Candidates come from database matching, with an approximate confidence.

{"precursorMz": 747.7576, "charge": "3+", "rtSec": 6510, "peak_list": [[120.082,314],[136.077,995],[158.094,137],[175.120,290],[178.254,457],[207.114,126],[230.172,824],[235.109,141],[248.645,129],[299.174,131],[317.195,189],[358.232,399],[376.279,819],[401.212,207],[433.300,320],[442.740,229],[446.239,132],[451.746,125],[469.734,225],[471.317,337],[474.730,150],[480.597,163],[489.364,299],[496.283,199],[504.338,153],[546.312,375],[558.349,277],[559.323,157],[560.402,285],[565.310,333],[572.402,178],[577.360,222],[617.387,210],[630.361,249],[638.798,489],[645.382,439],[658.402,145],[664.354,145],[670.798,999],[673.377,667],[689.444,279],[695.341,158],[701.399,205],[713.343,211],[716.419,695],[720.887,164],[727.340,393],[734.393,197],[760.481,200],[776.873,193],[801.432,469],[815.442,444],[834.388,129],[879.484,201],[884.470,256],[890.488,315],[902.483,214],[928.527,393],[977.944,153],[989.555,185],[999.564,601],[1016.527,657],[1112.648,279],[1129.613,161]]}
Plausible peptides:
1. [+229.1629]-QISDQTNLLALNAAIEAAR, confident
Modifications: a TMT 6/10/11-plex tag on the N-terminus; Elemental formula: C93[13C]4H166N27[15N]O32; Monoisotopic mass: 2240.2327 Da; Precursor mass error: +8.1 ppm; Intensity explained: 40%; Backbone bonds with an ion: 17 of 18; Precursor neutral mass: 2240.251 Da; Order not fixed by the main ion series: none
Peak assignments: y1 175.120; y3 317.195; y4 446.239; y5 559.323; y6 630.361; y7 701.399; y8 815.442; y9 928.527; y10 999.564; y11 1112.648; b1 358.232; b2 471.317; b3 558.349; b4 673.377; b5 801.432; b6 902.483; b7 1016.527; b8 1129.613; y1-NH3 158.094; b6-H2O 884.470; a4 645.382; internal ALN 299.174; intact tag 230.172

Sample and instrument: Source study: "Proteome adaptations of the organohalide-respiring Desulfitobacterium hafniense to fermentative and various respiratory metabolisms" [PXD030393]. Origin (species): Desulfitobacterium hafniense DCB-2. Sample details: strain: DCB-2; material: cells; extract: OFF-Gel peptide fraction; fraction: 01. Proteins were digested with trypsin. Tandem mass spectra were obtained on Orbitrap Fusion Lumos by means of HCD fragmentation.